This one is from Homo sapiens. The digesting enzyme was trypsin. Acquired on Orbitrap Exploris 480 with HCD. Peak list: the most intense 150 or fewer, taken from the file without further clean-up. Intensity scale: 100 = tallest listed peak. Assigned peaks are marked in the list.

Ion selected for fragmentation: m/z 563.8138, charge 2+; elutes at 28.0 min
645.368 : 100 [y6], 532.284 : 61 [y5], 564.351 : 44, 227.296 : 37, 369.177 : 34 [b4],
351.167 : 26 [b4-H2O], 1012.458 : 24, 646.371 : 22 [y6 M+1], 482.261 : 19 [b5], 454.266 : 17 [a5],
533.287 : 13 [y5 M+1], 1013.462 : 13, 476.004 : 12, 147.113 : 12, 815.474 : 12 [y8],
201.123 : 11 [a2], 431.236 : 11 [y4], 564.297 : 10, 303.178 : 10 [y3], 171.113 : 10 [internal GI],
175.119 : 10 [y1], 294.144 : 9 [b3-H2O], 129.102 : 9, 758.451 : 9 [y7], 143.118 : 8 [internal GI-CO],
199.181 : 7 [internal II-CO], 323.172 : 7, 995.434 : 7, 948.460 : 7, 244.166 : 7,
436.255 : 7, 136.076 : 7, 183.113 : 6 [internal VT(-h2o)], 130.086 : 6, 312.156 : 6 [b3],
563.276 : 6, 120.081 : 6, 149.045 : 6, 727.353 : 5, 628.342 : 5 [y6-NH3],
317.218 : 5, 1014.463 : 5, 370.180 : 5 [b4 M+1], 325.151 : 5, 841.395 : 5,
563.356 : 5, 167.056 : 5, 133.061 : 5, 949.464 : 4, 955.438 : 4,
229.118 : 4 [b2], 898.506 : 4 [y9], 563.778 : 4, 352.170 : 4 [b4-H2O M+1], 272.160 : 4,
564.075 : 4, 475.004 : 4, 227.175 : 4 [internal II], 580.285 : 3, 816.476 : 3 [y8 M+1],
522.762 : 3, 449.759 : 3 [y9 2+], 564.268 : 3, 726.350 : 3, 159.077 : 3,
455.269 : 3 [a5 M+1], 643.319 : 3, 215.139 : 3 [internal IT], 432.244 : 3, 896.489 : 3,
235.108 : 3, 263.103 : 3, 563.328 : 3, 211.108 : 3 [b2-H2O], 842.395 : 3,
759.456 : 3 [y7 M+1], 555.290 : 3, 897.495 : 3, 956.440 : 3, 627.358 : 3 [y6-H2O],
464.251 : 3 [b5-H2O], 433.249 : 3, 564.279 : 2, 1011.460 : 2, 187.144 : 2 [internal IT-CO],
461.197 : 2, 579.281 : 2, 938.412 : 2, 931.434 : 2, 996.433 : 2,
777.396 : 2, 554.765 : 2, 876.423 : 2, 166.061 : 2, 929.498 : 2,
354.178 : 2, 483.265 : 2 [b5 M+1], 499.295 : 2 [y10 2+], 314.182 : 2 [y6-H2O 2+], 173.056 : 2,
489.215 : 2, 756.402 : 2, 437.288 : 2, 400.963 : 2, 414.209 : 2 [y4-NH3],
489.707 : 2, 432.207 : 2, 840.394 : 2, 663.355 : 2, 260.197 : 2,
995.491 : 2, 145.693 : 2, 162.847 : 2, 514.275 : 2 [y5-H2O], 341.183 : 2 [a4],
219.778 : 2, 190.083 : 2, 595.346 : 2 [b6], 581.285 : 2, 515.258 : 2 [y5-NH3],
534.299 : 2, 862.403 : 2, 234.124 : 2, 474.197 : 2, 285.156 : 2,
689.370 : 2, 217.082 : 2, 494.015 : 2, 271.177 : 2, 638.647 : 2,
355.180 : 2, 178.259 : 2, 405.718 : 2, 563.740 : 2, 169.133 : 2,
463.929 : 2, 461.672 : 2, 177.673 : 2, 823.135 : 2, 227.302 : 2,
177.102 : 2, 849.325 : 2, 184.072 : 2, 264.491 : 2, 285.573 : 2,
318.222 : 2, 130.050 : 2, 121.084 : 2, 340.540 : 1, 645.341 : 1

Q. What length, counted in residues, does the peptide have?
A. It contains 11 residues.

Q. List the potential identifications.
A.
* EVT(-h2o)GIITQGAR [90%]